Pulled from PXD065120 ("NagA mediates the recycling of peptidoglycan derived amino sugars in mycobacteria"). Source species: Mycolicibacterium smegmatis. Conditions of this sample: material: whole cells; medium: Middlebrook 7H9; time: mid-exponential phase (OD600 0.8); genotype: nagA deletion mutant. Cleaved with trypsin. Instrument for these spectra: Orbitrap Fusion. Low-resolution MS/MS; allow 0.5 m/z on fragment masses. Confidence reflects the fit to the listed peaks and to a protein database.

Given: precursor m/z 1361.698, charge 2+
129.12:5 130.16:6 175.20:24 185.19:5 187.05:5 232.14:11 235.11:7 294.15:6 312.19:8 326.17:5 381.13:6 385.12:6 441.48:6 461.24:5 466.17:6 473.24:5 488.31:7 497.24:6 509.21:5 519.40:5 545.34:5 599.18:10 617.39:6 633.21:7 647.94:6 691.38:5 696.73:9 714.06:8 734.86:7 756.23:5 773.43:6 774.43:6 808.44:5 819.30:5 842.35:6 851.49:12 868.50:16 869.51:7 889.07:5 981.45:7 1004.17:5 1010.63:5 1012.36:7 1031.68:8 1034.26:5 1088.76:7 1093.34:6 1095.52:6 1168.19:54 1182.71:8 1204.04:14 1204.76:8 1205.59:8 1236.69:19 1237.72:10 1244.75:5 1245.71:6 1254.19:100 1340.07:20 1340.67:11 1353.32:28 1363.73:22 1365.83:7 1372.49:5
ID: TDGDRVEAGLETLEPSALPPGEVTIR (90%)
Elemental formula: C116H192N32O43 | Monoisotopic mass: 2721.3821 Da | Intensity explained: 23% | Bond coverage: 9 of 25 | Precursor neutral mass: 2721.381 Da | Order not shown by the fragments: T1-R5, V6-E7, A8-L13, P15-A17, P19-G21, V23-I25
Fragment assignments: 175.20 [y1], 488.31 [y4], 545.34 [b5], 599.18 [y5-18], 617.39 [y5], 756.23 [b7-17], 773.43 [b7], 851.49 [y8-17], 868.50 [y8], 869.51 [y8 iso1], 981.45 [y9], 1236.69 [y12], 1237.72 [y12 iso1], 1340.67 [b13-17], 1365.83 [y13]